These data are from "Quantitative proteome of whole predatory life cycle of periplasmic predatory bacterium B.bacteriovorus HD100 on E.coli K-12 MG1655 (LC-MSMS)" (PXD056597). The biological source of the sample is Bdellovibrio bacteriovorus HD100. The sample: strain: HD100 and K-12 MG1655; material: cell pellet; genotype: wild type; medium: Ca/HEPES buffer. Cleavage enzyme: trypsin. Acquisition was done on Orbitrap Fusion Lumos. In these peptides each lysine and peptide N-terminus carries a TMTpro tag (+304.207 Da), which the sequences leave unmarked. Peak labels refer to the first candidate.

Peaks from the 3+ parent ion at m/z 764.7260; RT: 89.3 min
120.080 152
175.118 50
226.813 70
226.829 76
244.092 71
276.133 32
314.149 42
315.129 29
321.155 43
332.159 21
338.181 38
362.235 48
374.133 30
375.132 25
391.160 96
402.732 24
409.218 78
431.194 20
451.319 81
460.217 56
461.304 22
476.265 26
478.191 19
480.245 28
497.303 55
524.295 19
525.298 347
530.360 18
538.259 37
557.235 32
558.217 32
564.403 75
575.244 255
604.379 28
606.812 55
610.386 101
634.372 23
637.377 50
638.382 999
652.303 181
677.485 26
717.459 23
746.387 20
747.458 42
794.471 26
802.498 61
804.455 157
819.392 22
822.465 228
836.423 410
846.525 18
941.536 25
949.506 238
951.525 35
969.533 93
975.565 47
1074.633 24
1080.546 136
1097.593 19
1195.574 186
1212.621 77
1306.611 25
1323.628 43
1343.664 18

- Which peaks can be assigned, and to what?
  120.080 (immonium F); 175.118 (y1+); 244.092 (internal QD); 276.133 (internal FQ); 314.149 (internal PSF-H2O); 315.129 (internal NEA); 321.155 (y2-NH3+); 332.159 (internal PSF); 338.181 (y2+); 362.235 (b1+); 375.132 (internal QDM); 391.160 (internal FQD); 409.218 (y3+); 431.194 (internal DMLA); 460.217 (internal PSFQ); 478.191 (internal SFQD); 497.303 (a2+); 525.298 (b2+); 538.259 (y4+); 575.244 (internal PSFQD); 610.386 (a3+); 638.382 (b3+); 652.303 (y5+); 794.471 (a5+); 804.455 (b5-H2O+); 819.392 (y7-NH3+); 822.465 (b5+); 836.423 (y7+); 941.536 (a6+); 949.506 (y8+); 951.525 (b6-H2O+); 969.533 (b6+); 1080.546 (y9+); 1097.593 (b7+); 1195.574 (y10+); 1212.621 (b8+); 1306.611 (y11-NH3+); 1323.628 (y11+); 1343.664 (b9+)

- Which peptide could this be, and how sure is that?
  #1 GYLPSFQDMLAINEAYR (0.99)

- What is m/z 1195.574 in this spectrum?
  m/z 1195.574, ion y10+, the last 10 residues (DMLAINEAYR), charge 1+.

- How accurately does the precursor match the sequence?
  Using the theoretical m/z of 764.7266, one obtains an error of -0.8 ppm.

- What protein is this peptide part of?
  Lipoprotein (Bd3070, Q6MIS8), residues 453 to 469.

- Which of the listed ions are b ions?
  b1, b2, b3, b5, b6, b7, b8 and b9.